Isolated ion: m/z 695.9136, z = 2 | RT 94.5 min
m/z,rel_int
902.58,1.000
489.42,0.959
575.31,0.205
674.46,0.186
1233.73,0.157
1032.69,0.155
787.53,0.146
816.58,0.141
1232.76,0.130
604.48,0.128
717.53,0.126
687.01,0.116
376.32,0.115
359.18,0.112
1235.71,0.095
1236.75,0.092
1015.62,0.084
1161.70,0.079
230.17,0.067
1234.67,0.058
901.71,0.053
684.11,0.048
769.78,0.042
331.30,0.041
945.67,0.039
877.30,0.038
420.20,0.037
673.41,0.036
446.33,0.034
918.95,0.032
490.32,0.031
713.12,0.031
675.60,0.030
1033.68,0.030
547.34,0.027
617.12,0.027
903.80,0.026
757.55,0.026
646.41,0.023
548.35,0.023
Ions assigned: [(331.30, "a1"), (359.18, "b1"), (376.32, "y1"), (446.33, "b2"), (489.42, "y2"), (490.32, "y2 iso1"), (547.34, "a3"), (575.31, "b3"), (604.48, "y3"), (646.41, "a4"), (674.46, "b4"), (675.60, "b4 iso1"), (687.01, "p-18^2"), (717.53, "y4"), (787.53, "b5"), (816.58, "y5"), (902.58, "b6"), (945.67, "y6"), (1015.62, "b7"), (1032.69, "y7"), (1033.68, "y7 iso1")]
Matches:
* [TMT6plex]-ESEVLDLK[TMT6plex] - 0.99
PTMs: a TMT 6/10/11-plex tag on the N-terminus and a TMT 6/10/11-plex tag on K8; Formula: C56[13C]8H109N11[15N]2O20; Monoisotopic mass: 1389.8121 Da; Error: +0.4 ppm; Intensity explained: 77%; Bond coverage: 7 of 7; Source protein: Pericentrin (PCNT, O95613); Species: Homo sapiens; Order taken from the database: none

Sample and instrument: The material is from Homo sapiens. Recorded for this sample: run type: fraction series; strain: Jurkat; material: cells; health: T-cell acute lymphoblastic leukemia cell line; time: 4 hours; tmt channels: vehicle (DMSO) x3, ALV1 1 µM, ALV2 1 µM; fraction: 24. Proteins were proteolysed with trypsin. Precursors were fragmented using CID; instrument: Orbitrap Fusion Lumos. Low-resolution MS/MS; allow 0.5 m/z on fragment masses.